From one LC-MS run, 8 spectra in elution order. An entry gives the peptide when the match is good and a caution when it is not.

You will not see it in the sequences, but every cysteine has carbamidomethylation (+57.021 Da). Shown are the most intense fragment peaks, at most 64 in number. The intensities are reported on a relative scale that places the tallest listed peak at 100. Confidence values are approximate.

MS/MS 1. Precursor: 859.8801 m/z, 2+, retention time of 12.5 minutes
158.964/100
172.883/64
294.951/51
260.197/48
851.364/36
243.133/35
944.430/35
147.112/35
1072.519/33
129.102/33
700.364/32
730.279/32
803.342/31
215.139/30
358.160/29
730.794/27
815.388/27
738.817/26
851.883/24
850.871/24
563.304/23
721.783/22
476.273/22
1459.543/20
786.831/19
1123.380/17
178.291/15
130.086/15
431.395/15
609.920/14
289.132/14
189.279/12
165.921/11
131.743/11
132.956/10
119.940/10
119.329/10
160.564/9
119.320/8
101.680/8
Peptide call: IEDECKEDHSSELK
Conf.: 99%
Explained peaks:
| m/z | ion |
|---|---|
| 260.197 | y2 |
| 851.364 | precursor-NH3++ |
| 243.133 | b2 |
| 944.430 | y8 |
| 147.112 | y1 |
| 1072.519 | y9 |
| 129.102 | y1-H2O |
| 700.364 | y6 |
| 730.279 | b12++ |
| 803.342 | y13++ |
| 215.139 | a2 |
| 358.160 | b3 |
| 815.388 | y7 |
| 738.817 | y12++ |
| 850.871 | precursor-H2O++ |
| 563.304 | y5 |
| 721.783 | b12-NH3++ |
| 476.273 | y4 |
| 1459.543 | b12 |
| 786.831 | b13++ |
| 130.086 | y1-NH3 |
| 289.132 | CK internal |

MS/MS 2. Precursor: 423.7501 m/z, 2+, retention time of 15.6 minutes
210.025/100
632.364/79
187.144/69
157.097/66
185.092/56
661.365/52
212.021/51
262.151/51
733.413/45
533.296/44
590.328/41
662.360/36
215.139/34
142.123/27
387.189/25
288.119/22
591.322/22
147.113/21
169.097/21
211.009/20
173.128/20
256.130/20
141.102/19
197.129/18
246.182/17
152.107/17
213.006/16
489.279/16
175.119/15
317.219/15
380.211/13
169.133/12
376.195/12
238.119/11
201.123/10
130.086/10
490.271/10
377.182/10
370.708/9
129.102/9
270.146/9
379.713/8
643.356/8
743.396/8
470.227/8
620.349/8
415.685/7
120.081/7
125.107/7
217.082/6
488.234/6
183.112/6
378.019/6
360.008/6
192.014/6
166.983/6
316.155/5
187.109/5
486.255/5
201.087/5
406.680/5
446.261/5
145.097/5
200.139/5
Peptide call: LTVSEAVK
Conf.: 99%
Explained peaks:
| m/z | ion |
|---|---|
| 632.364 | y6 |
| 187.144 | a2 |
| 733.413 | y7 |
| 533.296 | y5 |
| 215.139 | b2 |
| 387.189 | VSEA internal |
| 288.119 | SEA internal |
| 147.113 | y1 |
| 197.129 | b2-H2O |
| 246.182 | y2 |
| 317.219 | y3 |
| 130.086 | y1-NH3 |
| 129.102 | y1-H2O |
| 446.261 | y4 |

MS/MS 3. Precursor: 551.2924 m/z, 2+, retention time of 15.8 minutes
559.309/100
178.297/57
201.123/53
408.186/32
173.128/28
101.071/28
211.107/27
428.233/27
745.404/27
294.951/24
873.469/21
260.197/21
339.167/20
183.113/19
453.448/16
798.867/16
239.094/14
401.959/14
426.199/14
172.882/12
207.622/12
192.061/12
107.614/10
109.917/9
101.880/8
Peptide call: EVQSVPSDLK
Conf.: 90%
Explained peaks:
| m/z | ion |
|---|---|
| 559.309 | y5 |
| 201.123 | a2 |
| 101.071 | immonium Q |
| 211.107 | b2-H2O |
| 428.233 | y8-H2O++ |
| 745.404 | y7 |
| 873.469 | y8 |
| 260.197 | y2 |
| 339.167 | b3-H2O |
| 426.199 | b4-H2O |

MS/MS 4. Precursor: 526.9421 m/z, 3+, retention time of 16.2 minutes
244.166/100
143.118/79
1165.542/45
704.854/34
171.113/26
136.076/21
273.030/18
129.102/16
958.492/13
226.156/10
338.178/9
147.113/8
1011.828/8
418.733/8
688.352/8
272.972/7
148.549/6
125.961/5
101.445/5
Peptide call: AVSSYISVQERDPK
Conf.: 90%
Explained peaks:
| m/z | ion |
|---|---|
| 244.166 | y2 |
| 143.118 | a2 |
| 704.854 | y12++ |
| 171.113 | b2 |
| 136.076 | immonium Y |
| 129.102 | y1-H2O |
| 958.492 | y8 |
| 226.156 | y2-H2O |
| 147.113 | y1 |

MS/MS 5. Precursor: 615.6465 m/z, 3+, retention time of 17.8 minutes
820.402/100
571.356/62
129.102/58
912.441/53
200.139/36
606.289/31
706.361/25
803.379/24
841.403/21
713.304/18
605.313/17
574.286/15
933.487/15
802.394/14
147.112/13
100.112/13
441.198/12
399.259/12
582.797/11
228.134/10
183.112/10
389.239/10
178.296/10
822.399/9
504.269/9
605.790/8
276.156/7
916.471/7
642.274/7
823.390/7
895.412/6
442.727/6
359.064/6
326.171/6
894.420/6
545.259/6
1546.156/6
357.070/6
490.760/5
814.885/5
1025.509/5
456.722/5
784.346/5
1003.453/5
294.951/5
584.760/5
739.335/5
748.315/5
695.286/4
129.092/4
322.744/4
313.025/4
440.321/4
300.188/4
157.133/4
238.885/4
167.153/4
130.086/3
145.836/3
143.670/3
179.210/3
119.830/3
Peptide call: AKPLDDSNAINTTDLEK
Conf.: 99%
Explained peaks:
| m/z | ion |
|---|---|
| 820.402 | y7 |
| 129.102 | y1-H2O |
| 912.441 | b9 |
| 200.139 | b2 |
| 706.361 | y6 |
| 803.379 | y7-NH3 |
| 841.403 | b8 |
| 605.313 | y5 |
| 933.487 | y8 |
| 802.394 | y7-H2O |
| 147.112 | y1 |
| 441.198 | PLDD internal |
| 228.134 | IN internal |
| 183.112 | b2-NH3 |
| 389.239 | y3 |
| 504.269 | y4 |
| 276.156 | y2 |
| 642.274 | PLDDSN internal |
| 823.390 | y15++ |
| 895.412 | b9-NH3 |
| 326.171 | PLD internal |
| 814.885 | y15-NH3++ |
| 456.722 | b9++ |
| 130.086 | y1-NH3 |

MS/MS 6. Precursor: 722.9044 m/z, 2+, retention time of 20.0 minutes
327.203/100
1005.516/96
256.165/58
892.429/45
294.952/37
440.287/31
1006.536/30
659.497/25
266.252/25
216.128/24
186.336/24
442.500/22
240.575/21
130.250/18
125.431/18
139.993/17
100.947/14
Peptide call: AAIAILEETTKER
Conf.: 90%
Explained peaks:
| m/z | ion |
|---|---|
| 327.203 | b4 |
| 1005.516 | y8 |
| 256.165 | b3 |
| 892.429 | y7 |
| 440.287 | b5 |

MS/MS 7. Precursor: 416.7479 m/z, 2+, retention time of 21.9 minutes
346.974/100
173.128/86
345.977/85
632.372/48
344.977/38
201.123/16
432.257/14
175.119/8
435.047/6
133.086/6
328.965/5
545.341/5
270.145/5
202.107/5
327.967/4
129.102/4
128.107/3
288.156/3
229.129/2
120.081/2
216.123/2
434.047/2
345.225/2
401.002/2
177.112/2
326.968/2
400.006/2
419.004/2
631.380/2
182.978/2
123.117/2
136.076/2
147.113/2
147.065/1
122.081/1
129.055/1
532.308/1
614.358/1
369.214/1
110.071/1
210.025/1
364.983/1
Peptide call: SISISVAR
Conf.: 85%
Explained peaks:
| m/z | ion |
|---|---|
| 173.128 | a2 |
| 632.372 | y6 |
| 201.123 | b2 |
| 432.257 | y4 |
| 175.119 | y1 |
| 545.341 | y5 |
| 270.145 | b3-H2O |
| 288.156 | b3 |
| 229.129 | y2-NH3 |
| 345.225 | y3 |
| 614.358 | y6-H2O |

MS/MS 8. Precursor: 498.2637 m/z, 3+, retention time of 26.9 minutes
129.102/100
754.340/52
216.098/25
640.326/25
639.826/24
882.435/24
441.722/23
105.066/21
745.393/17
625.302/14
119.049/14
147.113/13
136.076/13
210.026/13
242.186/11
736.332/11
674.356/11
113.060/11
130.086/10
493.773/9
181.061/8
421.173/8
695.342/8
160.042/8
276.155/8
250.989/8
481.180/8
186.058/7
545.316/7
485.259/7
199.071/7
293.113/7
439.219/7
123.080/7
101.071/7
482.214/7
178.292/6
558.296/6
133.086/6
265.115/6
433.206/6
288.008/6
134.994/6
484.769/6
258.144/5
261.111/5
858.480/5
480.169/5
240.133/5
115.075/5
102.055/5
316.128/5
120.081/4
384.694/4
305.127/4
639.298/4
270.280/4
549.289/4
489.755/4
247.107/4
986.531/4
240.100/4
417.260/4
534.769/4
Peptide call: no reliable match
Several fragments fit a peptide of similar m/z: SQYEQLAEQNRK (3+, m/z 498.58): y1 147.113, b2 216.098, y3 417.260, y4 545.316, y5 674.356, y6 745.393, y7 858.480, y8 986.531

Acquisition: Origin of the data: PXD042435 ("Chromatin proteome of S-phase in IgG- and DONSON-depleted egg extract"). Organism(s): Xenopus laevis. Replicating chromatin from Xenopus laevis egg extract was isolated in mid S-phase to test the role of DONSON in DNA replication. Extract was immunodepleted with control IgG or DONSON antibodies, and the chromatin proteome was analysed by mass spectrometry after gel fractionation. Sample conditions: material: egg extract replicating chromatin; fraction: band 02. Protease for the digest: trypsin. For these measurements the instrument was Orbitrap Fusion Lumos.